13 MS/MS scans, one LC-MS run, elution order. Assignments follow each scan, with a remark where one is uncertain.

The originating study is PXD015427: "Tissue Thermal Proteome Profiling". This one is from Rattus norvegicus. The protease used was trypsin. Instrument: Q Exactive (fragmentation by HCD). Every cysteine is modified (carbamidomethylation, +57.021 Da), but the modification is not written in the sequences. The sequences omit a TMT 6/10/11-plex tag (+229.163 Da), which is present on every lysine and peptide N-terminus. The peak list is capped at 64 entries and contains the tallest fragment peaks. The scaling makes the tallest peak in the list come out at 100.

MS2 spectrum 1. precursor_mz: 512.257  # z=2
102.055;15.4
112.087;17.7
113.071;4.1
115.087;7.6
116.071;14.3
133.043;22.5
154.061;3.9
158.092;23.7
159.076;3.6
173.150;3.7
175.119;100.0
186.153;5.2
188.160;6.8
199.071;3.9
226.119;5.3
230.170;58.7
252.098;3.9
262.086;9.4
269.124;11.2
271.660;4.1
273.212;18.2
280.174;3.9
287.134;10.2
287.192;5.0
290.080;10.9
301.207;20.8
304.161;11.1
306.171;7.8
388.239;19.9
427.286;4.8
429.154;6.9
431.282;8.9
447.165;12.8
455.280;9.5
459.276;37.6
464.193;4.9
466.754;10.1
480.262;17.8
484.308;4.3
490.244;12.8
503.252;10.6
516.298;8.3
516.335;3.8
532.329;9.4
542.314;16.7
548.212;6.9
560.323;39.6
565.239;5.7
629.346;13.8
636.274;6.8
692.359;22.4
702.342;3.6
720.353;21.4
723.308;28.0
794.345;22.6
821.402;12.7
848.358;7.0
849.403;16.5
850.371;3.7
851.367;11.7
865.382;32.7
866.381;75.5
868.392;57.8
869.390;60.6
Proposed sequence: ASATCER
Confidence: 99%
Modified residues: only the fixed ones; Molecular formula: C37[13C]4H71N12[15N]O15S; Intensity explained: 55%; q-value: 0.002; Peptide ends: one end was not made by the enzyme
Assignments: 175.12 y1, 304.16 y2, 464.19 y3, 565.24 y4, 636.27 y5, 723.31 y6, 301.21 b1, 388.24 b2, 459.28 b3, 560.32 b4, 720.35 b5, 849.40 b6, 158.09 y1-NH3, 287.13 y2-NH3, 447.17 y3-NH3, 548.21 y4-NH3, 542.31 b4-H2O, 702.34 b5-H2O, 273.21 a1, 431.28 a3, 532.33 a4, 692.36 a5, 821.40 a6, 503.25 p-H2O(2+), 102.06 immonium E, 112.09 immonium R-NH3, 133.04 immonium C(cam), 230.17 intact tag

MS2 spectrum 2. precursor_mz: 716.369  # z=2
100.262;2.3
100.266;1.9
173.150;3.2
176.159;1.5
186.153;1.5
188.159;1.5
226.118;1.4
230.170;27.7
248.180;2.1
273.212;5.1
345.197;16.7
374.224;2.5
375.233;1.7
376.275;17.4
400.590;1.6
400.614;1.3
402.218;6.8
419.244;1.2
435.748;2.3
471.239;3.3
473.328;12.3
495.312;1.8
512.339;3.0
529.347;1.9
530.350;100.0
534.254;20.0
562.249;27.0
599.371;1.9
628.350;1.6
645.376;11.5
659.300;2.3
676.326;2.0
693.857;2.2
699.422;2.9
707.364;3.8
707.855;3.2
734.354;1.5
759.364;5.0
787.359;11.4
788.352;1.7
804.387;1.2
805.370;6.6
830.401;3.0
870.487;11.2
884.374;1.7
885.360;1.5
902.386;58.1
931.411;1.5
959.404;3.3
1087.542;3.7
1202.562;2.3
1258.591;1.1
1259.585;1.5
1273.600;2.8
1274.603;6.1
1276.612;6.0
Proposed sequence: DGCPQN(+0.98)GPK
Confidence: 99%
Modified residues: deamidation on N6; Molecular formula: C54[13C]8H100N14[15N]2O20S; Intensity explained: 83%; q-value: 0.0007; Protein: CD177 molecule (Cd177, M0R8W9)
Assignments: 376.28 y1, 473.33 y2, 530.35 y3, 645.38 y4, 870.49 y6, 435.75 y6(2+), 1087.54 y8, 345.20 b1, 402.22 b2, 562.25 b3, 659.30 b4, 787.36 b5, 902.39 b6, 959.40 b7, 512.34 y3-H2O, 628.35 y4-NH3, 884.37 b6-H2O, 885.36 b6-NH3, 374.22 a2, 534.25 a3, 759.36 a5, 931.41 a7, 707.36 p-H2O(2+), 707.86 p-NH3(2+), 226.12 int PQ, 230.17 intact tag

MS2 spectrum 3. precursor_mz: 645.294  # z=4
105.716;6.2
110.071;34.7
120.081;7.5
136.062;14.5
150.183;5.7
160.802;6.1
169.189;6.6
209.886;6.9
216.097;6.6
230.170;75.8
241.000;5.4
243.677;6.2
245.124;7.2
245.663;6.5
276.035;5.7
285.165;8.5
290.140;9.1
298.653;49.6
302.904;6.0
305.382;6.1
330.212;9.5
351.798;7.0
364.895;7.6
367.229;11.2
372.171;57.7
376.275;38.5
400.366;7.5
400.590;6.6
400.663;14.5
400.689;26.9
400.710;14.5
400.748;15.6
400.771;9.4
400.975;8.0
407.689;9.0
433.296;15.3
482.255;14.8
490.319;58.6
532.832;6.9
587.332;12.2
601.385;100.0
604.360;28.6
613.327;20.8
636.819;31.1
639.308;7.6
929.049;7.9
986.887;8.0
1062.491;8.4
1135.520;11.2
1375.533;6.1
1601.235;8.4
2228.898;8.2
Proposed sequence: HN(+0.98)NM(+15.99)AFSTHDQDNDTNGGK
Confidence: 95%
Modified residues: deamidation on N2 and oxidation on M4; Molecular formula: C99[13C]8H162N30[15N]2O40S; Intensity explained: 50%; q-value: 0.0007
Assignments: 376.28 y1, 433.30 y2, 490.32 y3, 245.66 y3(2+), 604.36 y4, 367.23 b1, 482.26 b2, 298.65 b3(2+), 372.17 b4(2+), 407.69 b5(2+), 587.33 y4-NH3, 290.14 b3-NH3(2+), 216.10 int TN, 110.07 immonium H, 120.08 immonium F, 230.17 intact tag

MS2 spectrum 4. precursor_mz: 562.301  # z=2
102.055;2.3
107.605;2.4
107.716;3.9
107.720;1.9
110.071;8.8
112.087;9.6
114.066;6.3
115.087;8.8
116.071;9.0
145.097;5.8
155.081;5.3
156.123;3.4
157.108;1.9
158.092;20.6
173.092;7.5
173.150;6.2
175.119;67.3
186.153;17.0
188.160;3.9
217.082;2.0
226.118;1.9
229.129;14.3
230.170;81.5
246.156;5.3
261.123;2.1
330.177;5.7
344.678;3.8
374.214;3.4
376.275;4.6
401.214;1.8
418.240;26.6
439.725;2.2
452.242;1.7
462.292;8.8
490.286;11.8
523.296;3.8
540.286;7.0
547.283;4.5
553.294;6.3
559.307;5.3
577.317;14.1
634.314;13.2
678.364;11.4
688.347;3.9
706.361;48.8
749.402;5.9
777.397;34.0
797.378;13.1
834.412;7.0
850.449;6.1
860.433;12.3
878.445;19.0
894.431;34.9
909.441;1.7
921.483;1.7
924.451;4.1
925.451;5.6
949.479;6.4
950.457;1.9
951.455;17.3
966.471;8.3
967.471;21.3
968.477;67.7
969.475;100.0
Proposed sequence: PYSEATAR
Confidence: 99%
Modified residues: only the fixed ones; Molecular formula: C46[13C]4H79N12[15N]O16; Intensity explained: 57%; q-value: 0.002; Protein: AFG3 like matrix AAA peptidase subunit 2 (Afg3l2, F1LN92)
Assignments: 175.12 y1, 246.16 y2, 418.24 y4, 547.28 y5, 634.31 y6, 797.38 y7, 490.29 b2, 577.32 b3, 706.36 b4, 777.40 b5, 878.45 b6, 949.48 b7, 157.11 y1-H2O, 158.09 y1-NH3, 229.13 y2-NH3, 330.18 y3-NH3, 401.21 y4-NH3, 559.31 b3-H2O, 688.35 b4-H2O, 860.43 b6-H2O, 462.29 a2, 678.36 a4, 749.40 a5, 850.45 a6, 921.48 a7, 553.29 p-H2O(2+), 145.10 int AT-CO, 155.08 int AT-H2O, 173.09 int AT, 217.08 int SE, 102.06 immonium E, 112.09 immonium R-NH3, 230.17 intact tag

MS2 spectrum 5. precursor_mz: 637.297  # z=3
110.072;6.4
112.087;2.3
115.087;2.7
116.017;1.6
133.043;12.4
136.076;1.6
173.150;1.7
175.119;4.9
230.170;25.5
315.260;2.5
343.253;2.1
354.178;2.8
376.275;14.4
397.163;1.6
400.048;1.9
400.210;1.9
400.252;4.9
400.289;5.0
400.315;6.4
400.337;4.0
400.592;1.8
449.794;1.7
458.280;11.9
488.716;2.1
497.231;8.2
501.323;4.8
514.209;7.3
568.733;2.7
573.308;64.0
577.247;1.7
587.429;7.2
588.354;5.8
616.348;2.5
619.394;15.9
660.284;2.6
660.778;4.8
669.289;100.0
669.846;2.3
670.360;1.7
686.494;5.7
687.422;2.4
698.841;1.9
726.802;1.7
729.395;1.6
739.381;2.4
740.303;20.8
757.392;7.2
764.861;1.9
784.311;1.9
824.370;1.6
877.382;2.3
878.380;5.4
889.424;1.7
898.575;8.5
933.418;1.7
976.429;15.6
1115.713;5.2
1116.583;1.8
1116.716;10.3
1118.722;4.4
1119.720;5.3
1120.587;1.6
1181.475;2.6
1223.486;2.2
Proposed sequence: unidentified

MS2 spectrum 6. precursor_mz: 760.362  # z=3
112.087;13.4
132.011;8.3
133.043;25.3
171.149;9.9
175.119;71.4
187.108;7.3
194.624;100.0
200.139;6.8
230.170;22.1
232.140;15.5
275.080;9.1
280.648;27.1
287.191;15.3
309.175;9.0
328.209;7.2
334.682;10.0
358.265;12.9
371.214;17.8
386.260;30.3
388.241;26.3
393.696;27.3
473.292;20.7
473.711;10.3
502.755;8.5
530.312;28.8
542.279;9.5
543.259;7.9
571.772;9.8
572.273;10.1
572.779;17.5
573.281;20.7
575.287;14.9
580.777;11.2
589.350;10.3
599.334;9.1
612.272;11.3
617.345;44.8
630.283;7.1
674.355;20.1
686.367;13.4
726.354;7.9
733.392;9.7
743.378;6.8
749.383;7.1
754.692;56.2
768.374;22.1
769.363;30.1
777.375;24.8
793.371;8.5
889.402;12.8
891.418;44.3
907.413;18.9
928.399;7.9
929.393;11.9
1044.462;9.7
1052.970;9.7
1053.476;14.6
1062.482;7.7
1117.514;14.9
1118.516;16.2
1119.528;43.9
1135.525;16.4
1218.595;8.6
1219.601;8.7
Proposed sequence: no reliable match

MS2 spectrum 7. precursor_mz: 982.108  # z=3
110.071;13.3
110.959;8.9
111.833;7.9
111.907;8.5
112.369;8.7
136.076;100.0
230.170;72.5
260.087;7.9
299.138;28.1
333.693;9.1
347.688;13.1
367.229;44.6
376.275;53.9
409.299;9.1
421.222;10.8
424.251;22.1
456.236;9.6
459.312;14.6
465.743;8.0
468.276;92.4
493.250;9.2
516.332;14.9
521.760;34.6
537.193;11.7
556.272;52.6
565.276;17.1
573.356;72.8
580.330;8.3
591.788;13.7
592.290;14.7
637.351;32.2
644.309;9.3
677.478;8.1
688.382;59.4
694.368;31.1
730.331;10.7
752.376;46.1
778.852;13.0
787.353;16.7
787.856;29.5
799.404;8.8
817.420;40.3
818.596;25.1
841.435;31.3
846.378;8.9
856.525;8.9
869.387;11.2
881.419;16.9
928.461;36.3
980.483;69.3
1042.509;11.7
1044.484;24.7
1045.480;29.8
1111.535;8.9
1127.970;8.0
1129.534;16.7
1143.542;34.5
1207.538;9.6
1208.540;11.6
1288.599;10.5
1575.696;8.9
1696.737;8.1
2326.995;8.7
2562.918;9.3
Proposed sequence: HTPEFSGGSASGDNYYYEDGGM(+15.99)K isolated at M+1
Confidence: 60%
Alternative assignments: HTPEFSGGSASGDN(+0.98)YYYEDGGM(+15.99)K (prob. 40%)
The 1 Da shift has two readings: isotope or deamidation.
Protein: Coiled-coil domain-containing protein 50 (Ccdc50, Q810U0)
Assignments, assuming the first: 376.28 y1, 580.33 y3, 637.35 y4, 752.38 y5, 881.42 y6, 1044.48 y7, 1207.54 y8, 367.23 b1, 468.28 b2, 694.37 b4, 347.69 b4(2+), 841.44 b5, 421.22 b5(2+), 928.46 b6, 493.25 b7(2+), 1042.51 b8, 521.76 b8(2+), 1129.53 b9, 565.28 b9(2+), 644.31 b11(2+), 730.33 b13(2+), 787.35 b14(2+), 459.31 y2-CH4SO, 516.33 y3-CH4SO, 573.36 y4-CH4SO, 688.38 y5-CH4SO, 817.42 y6-CH4SO, 980.48 y7-CH4SO, 1143.54 y8-CH4SO, 1111.54 b9-H2O, 556.27 b9-H2O(2+), 591.79 b10-H2O(2+), 260.09 int SGD, 110.07 immonium H, 136.08 immonium Y, 230.17 intact tag, 592.29 b10-H2O(2+) isotope, 787.86 b14(2+) isotope, 1045.48 y7 isotope, 1208.54 y8 isotope

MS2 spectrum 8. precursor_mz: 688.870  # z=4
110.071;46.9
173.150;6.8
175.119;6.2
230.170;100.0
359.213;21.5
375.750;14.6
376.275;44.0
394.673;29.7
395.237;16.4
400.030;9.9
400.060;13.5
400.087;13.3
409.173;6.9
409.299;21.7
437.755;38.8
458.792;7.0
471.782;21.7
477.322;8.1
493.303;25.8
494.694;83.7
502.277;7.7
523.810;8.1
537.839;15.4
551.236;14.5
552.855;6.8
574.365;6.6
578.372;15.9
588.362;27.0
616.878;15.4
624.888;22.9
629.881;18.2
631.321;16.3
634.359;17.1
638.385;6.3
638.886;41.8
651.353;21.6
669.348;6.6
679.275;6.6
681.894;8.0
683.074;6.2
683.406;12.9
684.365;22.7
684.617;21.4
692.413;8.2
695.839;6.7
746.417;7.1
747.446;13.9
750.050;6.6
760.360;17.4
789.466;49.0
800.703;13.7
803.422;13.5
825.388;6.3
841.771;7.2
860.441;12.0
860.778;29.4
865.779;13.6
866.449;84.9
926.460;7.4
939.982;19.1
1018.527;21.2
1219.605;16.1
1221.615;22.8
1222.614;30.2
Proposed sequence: N(+0.98)KGDEEEEEEKLEEK
Confidence: 95%
Modified residues: deamidation on N1; Molecular formula: C106[13C]16H198N22[15N]4O44; Intensity explained: 36%; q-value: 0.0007; Protein: Calnexin (Canx, P35565)
Assignments: 376.28 y1, 634.36 y3, 747.45 y4, 552.86 y5(2+), 681.89 y7(2+), 746.42 y8(2+), 939.98 y11(2+), 803.42 y14(3+), 437.76 b4(2+), 502.28 b5(2+), 631.32 b7(2+), 695.84 b8(2+), 760.36 b9(2+), 669.35 b11(3+), 750.05 b13(3+), 866.45 y10-H2O(2+), 684.37 p-H2O(4+), 684.62 p-NH3(4+), 230.17 intact tag

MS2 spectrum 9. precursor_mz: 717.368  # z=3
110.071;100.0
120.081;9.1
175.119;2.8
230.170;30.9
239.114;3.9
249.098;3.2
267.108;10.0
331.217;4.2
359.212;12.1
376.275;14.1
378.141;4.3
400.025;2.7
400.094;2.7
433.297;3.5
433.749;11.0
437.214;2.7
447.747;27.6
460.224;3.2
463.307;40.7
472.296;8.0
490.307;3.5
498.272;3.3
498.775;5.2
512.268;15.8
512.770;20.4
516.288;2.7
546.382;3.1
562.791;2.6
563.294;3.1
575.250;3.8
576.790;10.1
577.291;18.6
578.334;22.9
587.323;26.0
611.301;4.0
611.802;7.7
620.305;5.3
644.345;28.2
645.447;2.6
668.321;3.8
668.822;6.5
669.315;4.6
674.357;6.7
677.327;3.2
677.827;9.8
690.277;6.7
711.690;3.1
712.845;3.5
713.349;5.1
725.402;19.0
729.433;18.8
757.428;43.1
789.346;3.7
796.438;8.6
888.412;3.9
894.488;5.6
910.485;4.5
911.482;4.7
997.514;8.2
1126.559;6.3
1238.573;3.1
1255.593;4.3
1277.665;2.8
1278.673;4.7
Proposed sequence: EIN(+0.98)GIHEESNAFDSK isolated at M+1
Confidence: 90%
Modified residues: deamidation on N3; Molecular formula: C87[13C]8H147N21[15N]2O33; Intensity explained: 86%
Assignments: 376.28 y1, 463.31 y2, 578.33 y3, 725.40 y4, 796.44 y5, 910.49 y6, 997.51 y7, 1126.56 y8, 1255.59 y9, 359.21 b1, 472.30 b2, 587.32 b3, 644.35 b4, 757.43 b5, 894.49 b6, 447.75 b6(2+), 512.27 b7(2+), 576.79 b8(2+), 620.31 b9(2+), 677.33 b10(2+), 712.85 b11(2+), 1238.57 y9-NH3, 611.30 b9-H2O(2+), 668.32 b10-H2O(2+), 331.22 a1, 729.43 a5, 239.11 int HE-CO, 249.10 int HE-H2O, 267.11 int HE, 437.21 int GIHE, 110.07 immonium H, 120.08 immonium F, 230.17 intact tag, 512.77 b7(2+) isotope, 577.29 b8(2+) isotope, 611.80 b9-H2O(2+) isotope, 668.82 b10-H2O(2+) isotope, 677.83 b10(2+) isotope, 713.35 b11(2+) isotope, 911.48 y6 isotope

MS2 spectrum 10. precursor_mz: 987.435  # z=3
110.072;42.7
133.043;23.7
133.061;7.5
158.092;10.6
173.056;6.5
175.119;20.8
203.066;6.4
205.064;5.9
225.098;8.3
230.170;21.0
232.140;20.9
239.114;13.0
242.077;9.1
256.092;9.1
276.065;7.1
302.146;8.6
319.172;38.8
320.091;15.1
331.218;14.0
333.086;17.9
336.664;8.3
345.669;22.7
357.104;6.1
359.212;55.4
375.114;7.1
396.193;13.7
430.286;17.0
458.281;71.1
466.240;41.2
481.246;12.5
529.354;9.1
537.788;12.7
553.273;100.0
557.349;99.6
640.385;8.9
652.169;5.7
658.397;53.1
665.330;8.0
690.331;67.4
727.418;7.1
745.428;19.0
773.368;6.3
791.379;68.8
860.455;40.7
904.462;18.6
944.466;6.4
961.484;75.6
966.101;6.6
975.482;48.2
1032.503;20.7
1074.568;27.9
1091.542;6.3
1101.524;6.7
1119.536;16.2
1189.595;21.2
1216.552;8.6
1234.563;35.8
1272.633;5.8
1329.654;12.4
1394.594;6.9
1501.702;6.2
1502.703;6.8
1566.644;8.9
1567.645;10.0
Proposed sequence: EVVTSDDGSDCGDGM(+15.99)DLGLTHSFSGR isolated at M+1
Confidence: 99%
Modified residues: oxidation on M15; Molecular formula: C116[13C]4H188N33[15N]O49S2; Intensity explained: 96%; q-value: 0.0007
Assignments: 175.12 y1, 232.14 y2, 319.17 y3, 466.24 y4, 553.27 y5, 690.33 y6, 345.67 y6(2+), 791.38 y7, 396.19 y7(2+), 904.46 y8, 961.48 y9, 481.25 y9(2+), 1074.57 y10, 537.79 y10(2+), 1189.60 y11, 359.21 b1, 458.28 b2, 557.35 b3, 658.40 b4, 745.43 b5, 860.46 b6, 975.48 b7, 1032.50 b8, 1119.54 b9, 1234.56 b10, 1394.59 b11, 1566.64 b13, 158.09 y1-NH3, 302.15 y3-NH3, 336.66 y6-H2O(2+), 773.37 y7-H2O, 944.47 y9-NH3, 1272.63 y12-CH4SO, 1329.65 y13-CH4SO, 1501.70 y15-CH4SO, 640.39 b4-H2O, 727.42 b5-H2O, 1101.52 b9-H2O, 1216.55 b10-H2O, 331.22 a1, 430.29 a2, 529.35 a3, 1091.54 a9, 173.06 int DG, 203.07 int SD, 205.06 int GM(+15.99), 225.10 int HS, 239.11 int TH, 276.07 int DC, 320.09 int DGM(+15.99), 333.09 int DCG, 375.11 int SDDG, 110.07 immonium H, 133.04 immonium C(cam), 230.17 intact tag, 1502.70 y15-CH4SO isotope, 1567.65 b13 isotope

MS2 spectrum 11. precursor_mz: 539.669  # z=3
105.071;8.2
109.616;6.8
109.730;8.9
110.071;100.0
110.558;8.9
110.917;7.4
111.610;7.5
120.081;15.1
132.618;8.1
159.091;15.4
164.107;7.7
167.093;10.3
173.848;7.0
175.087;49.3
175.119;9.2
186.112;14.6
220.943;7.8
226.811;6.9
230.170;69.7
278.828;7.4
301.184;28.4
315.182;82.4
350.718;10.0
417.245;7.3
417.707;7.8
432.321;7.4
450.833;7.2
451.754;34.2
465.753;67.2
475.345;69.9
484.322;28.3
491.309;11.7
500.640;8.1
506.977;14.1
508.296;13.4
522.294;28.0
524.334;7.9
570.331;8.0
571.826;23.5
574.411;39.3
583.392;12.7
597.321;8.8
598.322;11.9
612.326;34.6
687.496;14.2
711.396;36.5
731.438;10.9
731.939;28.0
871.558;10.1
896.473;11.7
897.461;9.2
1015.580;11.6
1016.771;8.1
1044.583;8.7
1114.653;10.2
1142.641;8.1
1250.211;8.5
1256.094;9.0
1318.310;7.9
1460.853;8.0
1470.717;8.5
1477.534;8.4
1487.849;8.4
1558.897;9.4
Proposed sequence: RNEVW(+15.99)LVKV
Confidence: 35%
Assignments: 475.35 y2, 574.41 y3, 687.50 y4, 315.18 b3(2+), 465.75 b5(2+), 522.29 b6(2+), 1142.64 b7, 571.83 b7(2+), 612.33 b3-NH3, 711.40 b4-NH3, 1114.65 a7, 159.09 immonium W, 230.17 intact tag

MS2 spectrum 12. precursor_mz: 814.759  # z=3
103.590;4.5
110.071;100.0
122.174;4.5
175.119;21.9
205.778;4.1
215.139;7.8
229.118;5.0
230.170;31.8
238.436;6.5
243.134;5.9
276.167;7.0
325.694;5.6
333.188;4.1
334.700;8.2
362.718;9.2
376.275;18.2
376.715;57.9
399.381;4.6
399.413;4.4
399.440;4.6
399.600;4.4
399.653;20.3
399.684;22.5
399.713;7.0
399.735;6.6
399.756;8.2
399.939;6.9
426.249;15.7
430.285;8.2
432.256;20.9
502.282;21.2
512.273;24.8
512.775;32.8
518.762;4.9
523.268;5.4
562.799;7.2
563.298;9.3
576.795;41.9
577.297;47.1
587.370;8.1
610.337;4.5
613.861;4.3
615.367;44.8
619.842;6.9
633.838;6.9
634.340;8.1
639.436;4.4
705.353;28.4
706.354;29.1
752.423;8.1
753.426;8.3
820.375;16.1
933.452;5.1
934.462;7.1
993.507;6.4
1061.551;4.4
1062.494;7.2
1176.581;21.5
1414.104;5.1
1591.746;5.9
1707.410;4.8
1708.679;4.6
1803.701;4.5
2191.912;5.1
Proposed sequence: QGSLHVGDEILEIN(+0.98)GTDVTGR isolated at M+2
Confidence: 90%
Modified residues: deamidation on N14; Molecular formula: C100[13C]4H171N28[15N]O38; Intensity explained: 67%; Protein: 55 kDa erythrocyte membrane protein (Mpp1, Q6F6B2)
Assignments: 175.12 y1, 333.19 y3, 432.26 y4, 705.35 y7, 820.38 y8, 933.45 y9, 1062.49 y10, 502.28 b3, 615.37 b4, 752.42 b5, 376.72 b5(2+), 426.25 b6(2+), 512.27 b8(2+), 576.80 b9(2+), 587.37 a4, 215.14 int EI-CO, 229.12 int IN(+0.98), 243.13 int EI, 110.07 immonium H, 230.17 intact tag, 512.78 b8(2+) isotope, 577.30 b9(2+) isotope, 706.35 y7 isotope, 753.43 b5 isotope, 934.46 y9 isotope

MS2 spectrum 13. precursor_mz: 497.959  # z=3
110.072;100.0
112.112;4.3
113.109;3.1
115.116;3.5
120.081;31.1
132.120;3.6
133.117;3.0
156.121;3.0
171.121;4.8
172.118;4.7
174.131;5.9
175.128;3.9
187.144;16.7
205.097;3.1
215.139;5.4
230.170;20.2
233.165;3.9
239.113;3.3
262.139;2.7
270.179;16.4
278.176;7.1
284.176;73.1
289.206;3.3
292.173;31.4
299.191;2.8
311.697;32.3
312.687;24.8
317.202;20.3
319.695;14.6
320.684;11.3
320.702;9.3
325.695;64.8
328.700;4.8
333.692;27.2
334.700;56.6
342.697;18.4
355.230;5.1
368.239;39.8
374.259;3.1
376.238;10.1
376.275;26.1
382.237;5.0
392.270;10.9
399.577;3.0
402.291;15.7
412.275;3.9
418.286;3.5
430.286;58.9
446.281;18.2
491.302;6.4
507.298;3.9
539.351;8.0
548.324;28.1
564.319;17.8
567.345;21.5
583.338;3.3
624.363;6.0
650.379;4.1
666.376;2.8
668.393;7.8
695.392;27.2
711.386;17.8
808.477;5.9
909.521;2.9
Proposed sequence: SIH(+15.99)TLFGDK
Confidence: 40%
Alternative assignments: SLH(+15.99)TLFGDK (prob. 10%)
I/L variants: identical fragment masses.
Assignments, assuming the first: 376.28 y1, 491.30 y2, 548.32 y3, 695.39 y4, 808.48 y5, 909.52 y6, 317.20 b1, 430.29 b2, 583.34 b3, 292.17 b3(2+), 342.70 b4(2+), 412.28 b2-H2O, 666.38 b4-H2O, 333.69 b4-H2O(2+), 289.21 a1, 402.29 a2, 187.14 int TL-CO, 205.10 int FG, 215.14 int TL, 110.07 immonium H, 120.08 immonium F, 230.17 intact tag